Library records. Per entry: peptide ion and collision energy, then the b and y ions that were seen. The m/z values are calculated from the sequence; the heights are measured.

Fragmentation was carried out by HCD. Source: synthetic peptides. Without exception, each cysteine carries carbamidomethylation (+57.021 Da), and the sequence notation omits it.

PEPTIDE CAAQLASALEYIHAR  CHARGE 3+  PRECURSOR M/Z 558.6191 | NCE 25
mass=175.119 intensity=5 annotation=y1
mass=246.156 intensity=6 annotation=y2
mass=330.185 intensity=7 annotation=y5++
mass=383.215 intensity=14 annotation=y3
mass=394.706 intensity=4 annotation=y6++
mass=451.248 intensity=14 annotation=y7++
mass=486.767 intensity=9 annotation=y8++
mass=496.299 intensity=7 annotation=y4
mass=530.283 intensity=32 annotation=y9++
mass=565.801 intensity=100 annotation=y10++
mass=622.343 intensity=95 annotation=y11++
mass=659.362 intensity=21 annotation=y5
mass=686.373 intensity=38 annotation=y12++
mass=721.891 intensity=92 annotation=y13++
mass=757.410 intensity=9 annotation=y14++
mass=788.405 intensity=30 annotation=y6
mass=901.489 intensity=15 annotation=y7
mass=972.526 intensity=6 annotation=y8
mass=1059.558 intensity=13 annotation=y9
mass=1130.595 intensity=8 annotation=y10
mass=1243.679 intensity=3 annotation=y11

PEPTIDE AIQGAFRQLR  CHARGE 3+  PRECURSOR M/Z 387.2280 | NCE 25
mass=175.119 intensity=2 annotation=y1
mass=185.128 intensity=5 annotation=b2
mass=286.685 intensity=1 annotation=y4++
mass=288.203 intensity=1 annotation=y2
mass=313.187 intensity=1 annotation=b3
mass=360.219 intensity=1 annotation=y5++
mass=370.208 intensity=1 annotation=b4
mass=395.738 intensity=1 annotation=y6++
mass=416.262 intensity=1 annotation=y3
mass=424.248 intensity=26 annotation=y7++
mass=488.278 intensity=100 annotation=y8++
mass=493.283 intensity=1 annotation=b9++
mass=544.820 intensity=5 annotation=y9++
mass=572.363 intensity=1 annotation=y4
mass=588.314 intensity=1 annotation=b6
mass=719.431 intensity=1 annotation=y5
mass=847.490 intensity=1 annotation=y7

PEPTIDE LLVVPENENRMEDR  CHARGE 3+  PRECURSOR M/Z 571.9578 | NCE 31
mass=175.119 intensity=13 annotation=y1
mass=227.175 intensity=47 annotation=b2
mass=290.146 intensity=9 annotation=y2
mass=326.244 intensity=17 annotation=b3
mass=410.690 intensity=2 annotation=y6++
mass=419.188 intensity=1 annotation=y3
mass=425.312 intensity=1 annotation=b4
mass=532.233 intensity=7 annotation=y8++
mass=550.229 intensity=1 annotation=y4
mass=596.754 intensity=2 annotation=y9++
mass=645.281 intensity=100 annotation=y10++
mass=694.815 intensity=43 annotation=y11++
mass=706.330 intensity=2 annotation=y5
mass=744.349 intensity=100 annotation=y12++
mass=800.891 intensity=12 annotation=y13++
mass=820.373 intensity=1 annotation=y6
mass=1289.554 intensity=1 annotation=y10

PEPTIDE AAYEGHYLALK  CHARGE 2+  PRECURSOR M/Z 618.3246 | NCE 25
mass=143.081 intensity=8 annotation=b2
mass=147.113 intensity=19 annotation=y1
mass=260.197 intensity=10 annotation=y2
mass=306.145 intensity=13 annotation=b3
mass=331.234 intensity=10 annotation=y3
mass=372.724 intensity=1 annotation=y6++
mass=401.235 intensity=4 annotation=y7++
mass=435.187 intensity=7 annotation=b4
mass=444.318 intensity=6 annotation=y4
mass=453.211 intensity=1 annotation=b8++
mass=465.756 intensity=9 annotation=y8++
mass=488.730 intensity=1 annotation=b9++
mass=492.209 intensity=2 annotation=b5
mass=545.272 intensity=1 annotation=b10++
mass=547.287 intensity=100 annotation=y9++
mass=582.806 intensity=33 annotation=y10++
mass=607.381 intensity=10 annotation=y5
mass=629.268 intensity=7 annotation=b6
mass=744.440 intensity=10 annotation=y6
mass=792.331 intensity=7 annotation=b7
mass=801.462 intensity=39 annotation=y7
mass=905.415 intensity=10 annotation=b8
mass=930.504 intensity=27 annotation=y8
mass=976.452 intensity=20 annotation=b9
mass=1089.536 intensity=18 annotation=b10
mass=1093.568 intensity=19 annotation=y9
mass=1164.605 intensity=1 annotation=y10

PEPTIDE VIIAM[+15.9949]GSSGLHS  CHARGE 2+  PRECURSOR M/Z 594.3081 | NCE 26
mass=106.050 intensity=1 annotation=y1
mass=213.160 intensity=100 annotation=b2
mass=243.109 intensity=10 annotation=y2
mass=326.244 intensity=29 annotation=b3
mass=356.193 intensity=2 annotation=y3
mass=396.171 intensity=16 annotation=y8++
mass=397.281 intensity=15 annotation=b4
mass=413.214 intensity=6 annotation=y4
mass=431.690 intensity=20 annotation=y9++
mass=488.232 intensity=89 annotation=y10++
mass=500.246 intensity=7 annotation=y5
mass=541.787 intensity=6 annotation=b11++
mass=544.316 intensity=7 annotation=b5
mass=544.774 intensity=13 annotation=y11++
mass=587.278 intensity=8 annotation=y6
mass=601.338 intensity=2 annotation=b6
mass=644.300 intensity=44 annotation=y7
mass=688.370 intensity=1 annotation=b7
mass=791.335 intensity=42 annotation=y8
mass=862.372 intensity=87 annotation=y9
mass=945.507 intensity=1 annotation=b10
mass=975.456 intensity=81 annotation=y10
mass=1088.541 intensity=2 annotation=y11

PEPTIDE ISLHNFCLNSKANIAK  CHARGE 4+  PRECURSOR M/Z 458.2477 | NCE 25
mass=147.113 intensity=3 annotation=y1
mass=201.123 intensity=4 annotation=b2
mass=218.150 intensity=1 annotation=y2
mass=331.234 intensity=1 annotation=y3
mass=366.224 intensity=1 annotation=y7++
mass=422.561 intensity=1 annotation=y11+++
mass=423.246 intensity=3 annotation=y8++
mass=451.266 intensity=1 annotation=b4
mass=479.788 intensity=3 annotation=y9++
mass=500.586 intensity=1 annotation=b13+++
mass=506.261 intensity=22 annotation=y13+++
mass=516.314 intensity=3 annotation=y5
mass=538.280 intensity=1 annotation=b14+++
mass=543.956 intensity=17 annotation=y14+++
mass=559.803 intensity=5 annotation=y10++
mass=565.309 intensity=1 annotation=b5
mass=572.966 intensity=100 annotation=y15+++
mass=633.337 intensity=3 annotation=y11++
mass=644.409 intensity=1 annotation=y6
mass=690.359 intensity=10 annotation=y12++
mass=731.441 intensity=1 annotation=y7
mass=750.375 intensity=3 annotation=b13++
mass=758.888 intensity=6 annotation=y13++
mass=845.484 intensity=2 annotation=y8
mass=872.408 intensity=1 annotation=b7

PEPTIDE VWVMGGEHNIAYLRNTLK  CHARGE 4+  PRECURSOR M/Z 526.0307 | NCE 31
mass=147.113 intensity=12 annotation=y1
mass=260.197 intensity=3 annotation=y2
mass=286.155 intensity=49 annotation=b2
mass=385.223 intensity=4 annotation=b3
mass=448.258 intensity=2 annotation=y11+++
mass=454.272 intensity=1 annotation=y7++
mass=475.287 intensity=1 annotation=y4
mass=489.790 intensity=2 annotation=y8++
mass=510.279 intensity=5 annotation=y13+++
mass=529.286 intensity=26 annotation=y14+++
mass=546.332 intensity=1 annotation=y9++
mass=572.966 intensity=46 annotation=y15+++
mass=603.354 intensity=6 annotation=y10++
mass=605.989 intensity=18 annotation=y16+++
mass=631.389 intensity=4 annotation=y5
mass=671.883 intensity=16 annotation=y11++
mass=679.322 intensity=4 annotation=b12++
mass=736.404 intensity=3 annotation=y12++
mass=744.473 intensity=4 annotation=y6
mass=764.915 intensity=9 annotation=y13++
mass=793.426 intensity=100 annotation=y14++
mass=858.946 intensity=63 annotation=y15++
mass=907.536 intensity=7 annotation=y7
mass=908.480 intensity=8 annotation=y16++
mass=978.573 intensity=12 annotation=y8
mass=1091.657 intensity=5 annotation=y9
mass=1205.700 intensity=5 annotation=y10

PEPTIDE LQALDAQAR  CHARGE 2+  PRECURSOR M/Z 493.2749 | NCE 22
mass=175.119 intensity=1 annotation=y1
mass=242.150 intensity=67 annotation=b2
mass=246.156 intensity=3 annotation=y2
mass=280.643 intensity=1 annotation=y5++
mass=313.187 intensity=23 annotation=b3
mass=337.185 intensity=1 annotation=y6++
mass=372.704 intensity=1 annotation=y7++
mass=374.215 intensity=3 annotation=y3
mass=426.271 intensity=5 annotation=b4
mass=436.733 intensity=13 annotation=y8++
mass=445.252 intensity=8 annotation=y4
mass=541.298 intensity=3 annotation=b5
mass=560.279 intensity=22 annotation=y5
mass=612.335 intensity=1 annotation=b6
mass=673.363 intensity=23 annotation=y6
mass=740.394 intensity=1 annotation=b7
mass=744.400 intensity=100 annotation=y7
mass=811.431 intensity=1 annotation=b8
mass=872.458 intensity=2 annotation=y8

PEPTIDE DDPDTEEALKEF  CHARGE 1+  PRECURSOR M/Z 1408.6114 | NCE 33
mass=328.114 intensity=15 annotation=b3
mass=423.224 intensity=66 annotation=y3
mass=536.308 intensity=32 annotation=y4
mass=544.189 intensity=35 annotation=b5
mass=607.345 intensity=21 annotation=y5
mass=673.231 intensity=39 annotation=b6
mass=736.388 intensity=13 annotation=y6
mass=802.274 intensity=53 annotation=b7
mass=873.311 intensity=100 annotation=b8
mass=986.395 intensity=21 annotation=b9
mass=1178.558 intensity=12 annotation=y10

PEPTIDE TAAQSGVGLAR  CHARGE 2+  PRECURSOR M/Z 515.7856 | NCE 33
mass=173.092 intensity=59 annotation=b2
mass=175.119 intensity=8 annotation=y1
mass=244.129 intensity=14 annotation=b3
mass=246.156 intensity=6 annotation=y2
mass=258.169 intensity=1 annotation=y5++
mass=286.679 intensity=1 annotation=y6++
mass=330.195 intensity=1 annotation=y7++
mass=359.240 intensity=3 annotation=y3
mass=372.188 intensity=3 annotation=b4
mass=394.225 intensity=3 annotation=y8++
mass=416.262 intensity=29 annotation=y4
mass=429.743 intensity=1 annotation=y9++
mass=459.220 intensity=2 annotation=b5
mass=515.330 intensity=9 annotation=y5
mass=572.352 intensity=40 annotation=y6
mass=615.310 intensity=1 annotation=b7
mass=659.383 intensity=100 annotation=y7
mass=787.442 intensity=36 annotation=y8
mass=858.479 intensity=45 annotation=y9
mass=929.516 intensity=3 annotation=y10